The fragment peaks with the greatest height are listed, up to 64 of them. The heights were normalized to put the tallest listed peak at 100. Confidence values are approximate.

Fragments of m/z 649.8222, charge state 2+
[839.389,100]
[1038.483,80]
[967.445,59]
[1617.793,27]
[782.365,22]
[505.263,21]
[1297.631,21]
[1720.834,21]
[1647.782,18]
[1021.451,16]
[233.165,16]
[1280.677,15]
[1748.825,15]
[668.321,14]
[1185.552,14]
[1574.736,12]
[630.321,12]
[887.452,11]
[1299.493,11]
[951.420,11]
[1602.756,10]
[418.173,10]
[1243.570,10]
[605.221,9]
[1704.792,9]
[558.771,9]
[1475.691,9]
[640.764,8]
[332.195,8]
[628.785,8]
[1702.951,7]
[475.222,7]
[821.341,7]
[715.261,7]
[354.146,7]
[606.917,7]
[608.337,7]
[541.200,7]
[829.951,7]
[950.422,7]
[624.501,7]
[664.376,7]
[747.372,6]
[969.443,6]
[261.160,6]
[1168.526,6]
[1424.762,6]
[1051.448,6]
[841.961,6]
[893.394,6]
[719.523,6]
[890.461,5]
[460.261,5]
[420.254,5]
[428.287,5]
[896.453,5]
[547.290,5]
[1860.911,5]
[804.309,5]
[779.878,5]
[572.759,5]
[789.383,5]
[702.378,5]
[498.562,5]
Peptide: LFAQGNYSEAAK
Match probability: 0.99
Close rivals: none close
Modified residues: none; Chemical formula: C58H87N15O19; Calculated mass: 1297.6303 Da; Error: -0.3 ppm; Explained intensity: 47%; Residues the ladder does not order: S8-K12
Fragment assignments:
[839.389,100] [y8]
[1038.483,80] [y10]
[967.445,59] [y9]
[1617.793,27] [?]
[782.365,22] [y7]
[505.263,21] [y5]
[1297.631,21] [?]
[1720.834,21] [?]
[1647.782,18] [?]
[1021.451,16] [y10-NH3]
[233.165,16] [a2]
[1280.677,15] [?]
[1748.825,15] [?]
[668.321,14] [y6]
[1185.552,14] [y11]
[1574.736,12] [?]
[630.321,12] [?]
[887.452,11] [?]
[1299.493,11] [?]
[951.420,11] [?]
[1602.756,10] [?]
[418.173,10] [?]
[1243.570,10] [?]
[605.221,9] [?]
[1704.792,9] [?]
[558.771,9] [?]
[1475.691,9] [?]
[640.764,8] [?]
[332.195,8] [b3]
[628.785,8] [?]
[1702.951,7] [?]
[475.222,7] [y9-H2O 2+]
[821.341,7] [?]
[715.261,7] [?]
[354.146,7] [?]
[606.917,7] [?]
[608.337,7] [?]
[541.200,7] [?]
[829.951,7] [?]
[950.422,7] [y9-NH3]
[624.501,7] [?]
[664.376,7] [?]
[747.372,6] [?]
[969.443,6] [?]
[261.160,6] [b2]
[1168.526,6] [y11-NH3]
[1424.762,6] [?]
[1051.448,6] [?]
[841.961,6] [?]
[893.394,6] [?]
[719.523,6] [?]
[890.461,5] [?]
[460.261,5] [b4]
[420.254,5] [?]
[428.287,5] [?]
[896.453,5] [?]
[547.290,5] [?]
[1860.911,5] [?]
[804.309,5] [?]
[779.878,5] [?]
[572.759,5] [?]
[789.383,5] [?]
[702.378,5] [?]
[498.562,5] [?]

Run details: This one is from Mus musculus. Experimental condition: treatment: proximity-dependent biotinylation of Lima1 interactors; extract: anti-biotin antibody enrichment of biotinylated peptides. Protein digestion was performed with trypsin. Recorded on timsTOF Pro. Note that fragments of known charge are reported as if singly charged.